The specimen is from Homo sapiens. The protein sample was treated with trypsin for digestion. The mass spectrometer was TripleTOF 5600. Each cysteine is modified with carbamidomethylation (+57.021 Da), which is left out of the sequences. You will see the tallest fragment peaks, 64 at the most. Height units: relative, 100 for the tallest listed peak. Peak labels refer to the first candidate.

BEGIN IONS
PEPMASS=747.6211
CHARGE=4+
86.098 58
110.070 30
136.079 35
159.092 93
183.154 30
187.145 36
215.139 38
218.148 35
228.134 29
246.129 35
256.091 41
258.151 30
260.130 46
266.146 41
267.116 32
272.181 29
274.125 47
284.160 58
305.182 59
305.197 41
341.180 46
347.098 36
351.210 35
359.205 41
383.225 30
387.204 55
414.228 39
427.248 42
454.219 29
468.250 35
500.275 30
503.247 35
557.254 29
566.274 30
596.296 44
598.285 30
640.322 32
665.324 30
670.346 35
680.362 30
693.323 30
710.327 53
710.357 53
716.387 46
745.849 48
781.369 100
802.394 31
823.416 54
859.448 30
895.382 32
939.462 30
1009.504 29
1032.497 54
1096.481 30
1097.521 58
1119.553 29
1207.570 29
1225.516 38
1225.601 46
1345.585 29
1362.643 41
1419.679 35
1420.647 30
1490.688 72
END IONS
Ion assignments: 86.098 -> immonium L/I; 110.070 -> immonium H; 159.092 -> immonium W; 187.145 -> a2; 215.139 -> b2; 218.148 -> y2; 284.160 -> b3-H2O; 305.182 -> y3; 387.204 -> CII internal; 468.250 -> y4; 596.296 -> y5; 693.323 -> y6-NH3; 710.327 -> y13++; 710.357 -> y6; 745.849 -> y14++; 802.394 -> y15++; 823.416 -> y7; 1009.504 -> y9; 1207.570 -> y11-H2O; 1345.585 -> y12-NH3; 1362.643 -> y12; 1490.688 -> y14
Assignment: ITSAVWGPLGECIIAGHESGELNQYSAK
Estimated probability: 90%
Modifications: only the fixed ones | Formula: C131H203N35O43S | Mass error: +1.9 ppm | Intensity explained: 39% | Bond coverage: 12 of 27 | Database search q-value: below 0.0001 | Protein's organism: Homo sapiens | Measured neutral mass: 2986.455 Da | Order taken from the database: I1-T2, S3-I13, H17-S19, G20-E21, A27-K28